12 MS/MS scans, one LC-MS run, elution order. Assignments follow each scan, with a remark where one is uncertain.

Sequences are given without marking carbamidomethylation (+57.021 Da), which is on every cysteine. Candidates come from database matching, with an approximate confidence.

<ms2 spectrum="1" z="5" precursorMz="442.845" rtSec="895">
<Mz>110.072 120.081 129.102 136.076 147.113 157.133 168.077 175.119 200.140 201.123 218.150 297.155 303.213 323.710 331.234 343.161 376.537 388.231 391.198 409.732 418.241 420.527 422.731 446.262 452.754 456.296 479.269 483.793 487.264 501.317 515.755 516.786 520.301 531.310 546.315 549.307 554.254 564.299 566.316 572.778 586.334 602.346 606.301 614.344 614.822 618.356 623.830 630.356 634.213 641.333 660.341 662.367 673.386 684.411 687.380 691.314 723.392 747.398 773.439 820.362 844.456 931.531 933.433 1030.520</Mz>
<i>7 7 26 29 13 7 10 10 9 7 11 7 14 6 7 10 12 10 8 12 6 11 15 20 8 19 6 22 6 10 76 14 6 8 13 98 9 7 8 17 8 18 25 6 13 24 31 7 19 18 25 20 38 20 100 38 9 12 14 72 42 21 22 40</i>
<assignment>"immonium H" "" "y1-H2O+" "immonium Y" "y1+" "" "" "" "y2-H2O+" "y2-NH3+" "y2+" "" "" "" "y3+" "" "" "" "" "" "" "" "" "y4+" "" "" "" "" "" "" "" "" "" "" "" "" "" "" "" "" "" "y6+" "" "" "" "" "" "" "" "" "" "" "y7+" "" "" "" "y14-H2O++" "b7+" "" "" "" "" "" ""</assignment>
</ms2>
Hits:
1) YKEGGVLIRPGHTEAGVDLAK: fairly high, 90%
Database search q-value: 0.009
Protein match: 3,4-dihydroxy-2-butanone-4-phosphate synthase (PPAR00522_LOCUS10008, A0A7S0UW51)
Neutral mass: 2209.189 Da

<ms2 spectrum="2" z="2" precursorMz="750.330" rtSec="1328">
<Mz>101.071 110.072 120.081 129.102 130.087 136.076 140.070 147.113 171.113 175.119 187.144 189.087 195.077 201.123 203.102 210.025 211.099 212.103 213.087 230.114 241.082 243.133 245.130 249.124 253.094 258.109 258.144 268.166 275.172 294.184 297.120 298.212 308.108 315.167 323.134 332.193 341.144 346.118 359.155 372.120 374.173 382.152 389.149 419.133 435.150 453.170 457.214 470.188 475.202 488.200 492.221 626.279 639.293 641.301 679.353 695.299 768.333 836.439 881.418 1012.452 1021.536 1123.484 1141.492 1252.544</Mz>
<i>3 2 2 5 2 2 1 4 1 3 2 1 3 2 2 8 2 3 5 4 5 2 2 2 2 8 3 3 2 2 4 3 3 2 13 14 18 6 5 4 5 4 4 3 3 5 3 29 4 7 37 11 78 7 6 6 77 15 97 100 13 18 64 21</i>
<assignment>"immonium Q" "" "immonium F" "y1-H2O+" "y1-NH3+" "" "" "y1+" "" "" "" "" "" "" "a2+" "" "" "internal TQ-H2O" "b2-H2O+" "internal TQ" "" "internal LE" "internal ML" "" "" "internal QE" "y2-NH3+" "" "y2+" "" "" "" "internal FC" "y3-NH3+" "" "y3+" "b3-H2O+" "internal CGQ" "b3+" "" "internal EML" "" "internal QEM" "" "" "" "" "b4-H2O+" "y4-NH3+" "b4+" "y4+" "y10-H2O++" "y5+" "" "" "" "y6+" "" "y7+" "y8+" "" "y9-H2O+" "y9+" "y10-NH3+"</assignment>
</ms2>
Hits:
1) ETQEMLEFCGQK: high, 99%
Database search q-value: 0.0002
Protein match: Enoyl reductase (ER) domain-containing protein (PPAR00522_LOCUS9525, A0A7S0UZI6)
Neutral mass: 1498.645 Da

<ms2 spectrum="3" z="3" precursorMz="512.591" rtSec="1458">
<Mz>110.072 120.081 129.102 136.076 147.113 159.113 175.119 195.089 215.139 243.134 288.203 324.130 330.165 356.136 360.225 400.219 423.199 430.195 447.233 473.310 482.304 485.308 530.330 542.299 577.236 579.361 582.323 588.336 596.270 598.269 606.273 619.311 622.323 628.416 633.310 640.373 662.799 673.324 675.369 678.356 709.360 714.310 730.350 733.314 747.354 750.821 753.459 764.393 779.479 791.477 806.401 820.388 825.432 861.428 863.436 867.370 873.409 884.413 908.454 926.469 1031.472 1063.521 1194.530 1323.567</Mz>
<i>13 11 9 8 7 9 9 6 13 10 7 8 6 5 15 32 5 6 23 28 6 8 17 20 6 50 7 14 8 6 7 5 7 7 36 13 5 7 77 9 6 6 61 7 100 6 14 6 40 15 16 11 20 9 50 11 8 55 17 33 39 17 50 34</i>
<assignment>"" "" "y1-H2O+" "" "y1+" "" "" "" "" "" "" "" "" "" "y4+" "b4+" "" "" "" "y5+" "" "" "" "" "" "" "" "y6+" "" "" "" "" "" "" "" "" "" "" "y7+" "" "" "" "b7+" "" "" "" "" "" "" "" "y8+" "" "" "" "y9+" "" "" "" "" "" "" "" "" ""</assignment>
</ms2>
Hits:
1) KGVDICGMSDLGGVK: high, 99%
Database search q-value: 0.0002
Protein match: Uncharacterized protein (PPAR00522_LOCUS3456, A0A7S0UNC4)
Neutral mass: 1534.751 Da

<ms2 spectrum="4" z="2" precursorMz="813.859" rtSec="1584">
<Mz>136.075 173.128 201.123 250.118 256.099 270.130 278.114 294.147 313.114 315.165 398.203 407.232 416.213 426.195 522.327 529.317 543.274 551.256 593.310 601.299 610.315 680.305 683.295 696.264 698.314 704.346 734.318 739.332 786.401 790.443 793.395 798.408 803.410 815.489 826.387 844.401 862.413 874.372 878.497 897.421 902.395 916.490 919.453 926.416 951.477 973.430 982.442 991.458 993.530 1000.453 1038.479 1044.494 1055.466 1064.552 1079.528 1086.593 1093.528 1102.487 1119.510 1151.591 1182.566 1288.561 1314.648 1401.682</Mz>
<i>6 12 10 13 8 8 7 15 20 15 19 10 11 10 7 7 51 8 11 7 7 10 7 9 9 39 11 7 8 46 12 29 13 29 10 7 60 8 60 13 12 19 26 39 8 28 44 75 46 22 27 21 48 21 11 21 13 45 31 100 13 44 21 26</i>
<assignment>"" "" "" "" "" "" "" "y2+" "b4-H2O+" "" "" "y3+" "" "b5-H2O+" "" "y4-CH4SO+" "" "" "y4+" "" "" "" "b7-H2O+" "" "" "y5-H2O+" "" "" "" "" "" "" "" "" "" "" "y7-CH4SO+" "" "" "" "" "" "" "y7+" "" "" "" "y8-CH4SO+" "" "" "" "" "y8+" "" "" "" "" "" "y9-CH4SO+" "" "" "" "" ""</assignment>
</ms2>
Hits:
1) EGSGLQEGM[Oxidation]EWLM[Oxidation]K: fairly high, 90%
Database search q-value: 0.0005
Protein match: ADP-ribosylation factor-like protein 3 (PPAR00522_LOCUS6771, A0A7S0YB38)
Neutral mass: 1625.703 Da

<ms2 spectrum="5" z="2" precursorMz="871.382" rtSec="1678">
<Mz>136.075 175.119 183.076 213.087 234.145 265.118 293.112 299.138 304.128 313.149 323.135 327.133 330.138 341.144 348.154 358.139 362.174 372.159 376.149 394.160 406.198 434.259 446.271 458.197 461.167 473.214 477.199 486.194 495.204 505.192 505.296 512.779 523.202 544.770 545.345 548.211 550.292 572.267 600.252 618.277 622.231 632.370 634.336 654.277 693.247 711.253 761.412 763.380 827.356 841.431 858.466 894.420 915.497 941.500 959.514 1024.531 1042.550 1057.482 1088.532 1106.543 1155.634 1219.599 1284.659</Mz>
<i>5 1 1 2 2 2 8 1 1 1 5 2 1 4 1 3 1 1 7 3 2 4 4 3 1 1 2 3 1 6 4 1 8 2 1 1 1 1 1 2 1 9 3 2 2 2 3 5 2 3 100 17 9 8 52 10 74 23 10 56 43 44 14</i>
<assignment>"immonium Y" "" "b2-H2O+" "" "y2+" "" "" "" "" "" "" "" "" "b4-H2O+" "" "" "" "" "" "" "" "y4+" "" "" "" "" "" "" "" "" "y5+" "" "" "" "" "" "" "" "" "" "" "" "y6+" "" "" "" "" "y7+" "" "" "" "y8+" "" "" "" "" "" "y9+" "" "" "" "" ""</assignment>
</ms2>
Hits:
1) EAGTYYYMEEASISK: fairly high, 90%
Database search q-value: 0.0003
Protein match: Uncharacterized protein (PPAR00522_LOCUS220, A0A7S0UMV4)
Neutral mass: 1740.749 Da
Likely co-fragmented peptide: ETYEIM[Oxidation]TPESVGLTR (2+), giving y1+ = 175.119, b3+ = 394.160, y4+ = 446.271, b4+ = 523.202, y6+ = 632.370, y7+ = 761.412, y8+ = 858.466, y9+ = 959.514, y10+ = 1106.543

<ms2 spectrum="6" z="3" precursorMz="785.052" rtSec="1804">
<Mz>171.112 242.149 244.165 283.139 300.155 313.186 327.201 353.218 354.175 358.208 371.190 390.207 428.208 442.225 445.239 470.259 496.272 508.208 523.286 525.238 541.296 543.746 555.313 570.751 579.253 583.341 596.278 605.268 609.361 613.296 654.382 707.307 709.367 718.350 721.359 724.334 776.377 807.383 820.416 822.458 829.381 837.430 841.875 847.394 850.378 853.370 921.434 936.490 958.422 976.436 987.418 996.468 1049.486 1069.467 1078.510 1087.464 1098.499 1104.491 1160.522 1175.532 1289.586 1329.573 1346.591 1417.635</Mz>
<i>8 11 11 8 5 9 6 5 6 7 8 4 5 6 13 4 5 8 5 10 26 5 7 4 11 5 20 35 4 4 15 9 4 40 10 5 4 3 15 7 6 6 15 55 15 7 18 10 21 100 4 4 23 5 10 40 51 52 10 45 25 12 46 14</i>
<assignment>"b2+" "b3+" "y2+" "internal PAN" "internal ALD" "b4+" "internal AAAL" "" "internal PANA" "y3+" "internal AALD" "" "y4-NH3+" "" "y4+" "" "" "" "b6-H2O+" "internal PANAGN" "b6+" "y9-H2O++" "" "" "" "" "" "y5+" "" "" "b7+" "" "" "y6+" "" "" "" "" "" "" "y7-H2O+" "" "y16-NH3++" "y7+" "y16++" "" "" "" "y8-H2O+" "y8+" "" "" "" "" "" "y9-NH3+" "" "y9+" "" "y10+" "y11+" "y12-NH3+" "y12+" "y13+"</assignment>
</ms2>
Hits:
1) VAAALDLPANAGNAQEELCSNPK: high, 99%
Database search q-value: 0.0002
Protein match: Long-chain-fatty-acid--CoA ligase (PPAR00522_LOCUS1212, A0A7S0UJY6)
Neutral mass: 2352.134 Da

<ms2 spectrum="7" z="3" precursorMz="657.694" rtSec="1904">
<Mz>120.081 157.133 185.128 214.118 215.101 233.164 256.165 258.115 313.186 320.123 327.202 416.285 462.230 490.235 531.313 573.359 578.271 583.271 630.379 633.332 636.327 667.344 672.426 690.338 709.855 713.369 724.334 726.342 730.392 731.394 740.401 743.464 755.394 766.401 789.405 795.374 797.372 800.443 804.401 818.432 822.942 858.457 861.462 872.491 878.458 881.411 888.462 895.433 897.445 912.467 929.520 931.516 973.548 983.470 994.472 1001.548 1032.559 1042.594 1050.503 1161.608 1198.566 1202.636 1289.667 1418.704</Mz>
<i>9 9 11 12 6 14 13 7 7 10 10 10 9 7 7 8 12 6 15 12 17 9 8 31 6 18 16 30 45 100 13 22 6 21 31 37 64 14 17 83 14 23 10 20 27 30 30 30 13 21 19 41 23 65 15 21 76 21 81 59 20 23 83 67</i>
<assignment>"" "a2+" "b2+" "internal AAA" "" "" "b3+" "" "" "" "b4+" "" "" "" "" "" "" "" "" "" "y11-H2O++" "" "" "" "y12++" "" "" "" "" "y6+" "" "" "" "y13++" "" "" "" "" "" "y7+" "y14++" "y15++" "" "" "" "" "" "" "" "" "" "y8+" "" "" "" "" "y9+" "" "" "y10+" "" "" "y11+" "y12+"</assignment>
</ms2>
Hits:
1) LAAALLEQETLSGEEIRK: high, 99%
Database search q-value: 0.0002
Protein match: AAA+ ATPase domain-containing protein (PPAR00522_LOCUS11629, A0A7S0V2B2)
Neutral mass: 1970.060 Da

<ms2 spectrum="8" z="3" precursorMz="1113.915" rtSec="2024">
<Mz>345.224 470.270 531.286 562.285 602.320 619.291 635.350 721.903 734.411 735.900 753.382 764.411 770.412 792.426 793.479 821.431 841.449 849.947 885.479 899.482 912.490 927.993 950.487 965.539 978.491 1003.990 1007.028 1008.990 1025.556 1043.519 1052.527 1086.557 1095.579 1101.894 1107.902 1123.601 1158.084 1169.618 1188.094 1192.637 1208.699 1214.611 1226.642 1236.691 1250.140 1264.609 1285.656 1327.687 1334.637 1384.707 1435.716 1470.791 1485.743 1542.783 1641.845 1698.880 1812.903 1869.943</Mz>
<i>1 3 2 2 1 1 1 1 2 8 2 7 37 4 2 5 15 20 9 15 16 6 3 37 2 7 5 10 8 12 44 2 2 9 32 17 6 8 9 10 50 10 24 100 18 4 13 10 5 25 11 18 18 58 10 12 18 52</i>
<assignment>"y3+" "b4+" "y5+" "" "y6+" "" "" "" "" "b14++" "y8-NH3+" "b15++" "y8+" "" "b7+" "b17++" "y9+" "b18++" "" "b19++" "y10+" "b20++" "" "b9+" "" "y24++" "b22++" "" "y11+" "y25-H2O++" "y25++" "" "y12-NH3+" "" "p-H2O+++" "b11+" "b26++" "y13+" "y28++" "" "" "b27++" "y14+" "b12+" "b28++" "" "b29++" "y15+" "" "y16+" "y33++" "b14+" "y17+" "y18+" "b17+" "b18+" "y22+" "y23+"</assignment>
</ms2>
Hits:
1) DVVRPLIGDGTLPHGGGGVGTGTGGSLAAPAAGEIGR: high, 99%
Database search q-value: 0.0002
Protein match: Uncharacterized protein (PPAR00522_LOCUS11333, A0A7S0YKC6)
Neutral mass: 3338.723 Da

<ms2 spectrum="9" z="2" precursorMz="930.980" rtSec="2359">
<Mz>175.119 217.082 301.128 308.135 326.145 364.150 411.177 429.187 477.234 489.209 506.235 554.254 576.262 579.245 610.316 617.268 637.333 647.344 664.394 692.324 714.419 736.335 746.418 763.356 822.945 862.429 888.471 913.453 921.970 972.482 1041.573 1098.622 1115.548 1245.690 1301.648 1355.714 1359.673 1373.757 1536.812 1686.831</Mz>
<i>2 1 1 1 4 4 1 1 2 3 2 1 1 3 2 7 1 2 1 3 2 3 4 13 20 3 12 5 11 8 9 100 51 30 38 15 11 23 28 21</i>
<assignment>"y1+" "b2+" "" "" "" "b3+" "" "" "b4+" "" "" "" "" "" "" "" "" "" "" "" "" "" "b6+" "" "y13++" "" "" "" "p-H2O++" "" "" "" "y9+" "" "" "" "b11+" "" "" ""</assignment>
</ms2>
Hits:
1) SEFLLRPENWSVVER: fairly high, 90%
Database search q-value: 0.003
Protein match: Adenosine kinase (PPAR00522_LOCUS11291, A0A7S0YGI6)
Neutral mass: 1859.945 Da

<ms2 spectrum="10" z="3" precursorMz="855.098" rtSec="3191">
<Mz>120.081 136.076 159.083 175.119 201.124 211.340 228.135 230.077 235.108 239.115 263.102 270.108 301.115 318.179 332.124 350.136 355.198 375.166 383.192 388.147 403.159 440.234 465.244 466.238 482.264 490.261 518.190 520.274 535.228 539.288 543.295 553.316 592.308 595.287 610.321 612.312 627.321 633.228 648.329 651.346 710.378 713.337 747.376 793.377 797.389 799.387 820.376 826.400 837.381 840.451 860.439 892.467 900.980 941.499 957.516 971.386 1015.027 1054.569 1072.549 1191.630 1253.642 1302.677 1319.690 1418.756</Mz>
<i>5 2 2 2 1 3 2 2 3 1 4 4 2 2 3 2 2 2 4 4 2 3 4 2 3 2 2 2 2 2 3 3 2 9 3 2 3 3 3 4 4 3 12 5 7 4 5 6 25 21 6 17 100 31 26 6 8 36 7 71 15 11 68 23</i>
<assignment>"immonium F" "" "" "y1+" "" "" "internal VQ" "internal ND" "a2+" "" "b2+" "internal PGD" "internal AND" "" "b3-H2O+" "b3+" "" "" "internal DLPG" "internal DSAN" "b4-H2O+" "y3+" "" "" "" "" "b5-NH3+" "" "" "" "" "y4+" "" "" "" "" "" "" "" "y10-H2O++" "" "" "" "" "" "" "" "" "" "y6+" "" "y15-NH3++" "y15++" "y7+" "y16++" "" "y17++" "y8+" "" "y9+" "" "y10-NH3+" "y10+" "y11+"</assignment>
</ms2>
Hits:
1) FDSANDLPGDLVQHLTWTLHQR: high, 99%
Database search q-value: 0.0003
Protein match: Glycosyl hydrolase family 13 catalytic domain-containing protein (PPAR00522_LOCUS14248, A0A7S0YJE6)
Neutral mass: 2562.272 Da

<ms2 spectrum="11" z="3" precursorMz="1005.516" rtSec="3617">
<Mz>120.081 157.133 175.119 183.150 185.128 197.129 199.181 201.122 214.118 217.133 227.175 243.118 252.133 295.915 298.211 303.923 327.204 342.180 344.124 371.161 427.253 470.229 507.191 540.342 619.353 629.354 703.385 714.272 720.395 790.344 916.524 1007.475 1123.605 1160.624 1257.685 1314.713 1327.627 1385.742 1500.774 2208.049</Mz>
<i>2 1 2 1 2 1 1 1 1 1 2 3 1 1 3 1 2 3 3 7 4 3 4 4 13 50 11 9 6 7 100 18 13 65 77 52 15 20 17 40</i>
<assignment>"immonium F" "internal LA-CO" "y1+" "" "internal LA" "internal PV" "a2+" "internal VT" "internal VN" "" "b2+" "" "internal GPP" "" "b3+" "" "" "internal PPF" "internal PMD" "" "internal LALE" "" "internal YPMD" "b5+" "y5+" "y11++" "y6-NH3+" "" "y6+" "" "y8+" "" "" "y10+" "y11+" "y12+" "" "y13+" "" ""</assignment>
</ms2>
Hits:
1) LLALEYPMDPSADVNAGPPFPVTPALYR: fairly high, 90%
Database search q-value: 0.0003
Protein match: Thiopurine S-methyltransferase (PPAR00522_LOCUS8083, A0A6U0VE35)
Neutral mass: 3013.526 Da

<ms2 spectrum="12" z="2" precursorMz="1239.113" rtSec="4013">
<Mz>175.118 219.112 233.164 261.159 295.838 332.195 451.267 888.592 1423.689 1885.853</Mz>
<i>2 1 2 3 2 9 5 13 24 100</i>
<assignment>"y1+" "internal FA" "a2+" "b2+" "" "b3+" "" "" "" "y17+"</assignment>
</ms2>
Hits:
1) LFAFIGDGSFQMTVQEVSTMLR: low, 60%
Neutral mass: 2476.211 Da

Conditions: Organism: Polytomella sp. SAG 198.80. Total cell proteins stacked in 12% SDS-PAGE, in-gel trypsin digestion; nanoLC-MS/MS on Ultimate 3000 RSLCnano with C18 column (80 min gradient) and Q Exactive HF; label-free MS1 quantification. The sample: strain: SAG 198.80; material: cells; medium: HBP medium with butyrate (1 gC/L); time: exponential growth phase. Proteins were proteolysed with trypsin. The experiment used Q Exactive HF as its mass spectrometer.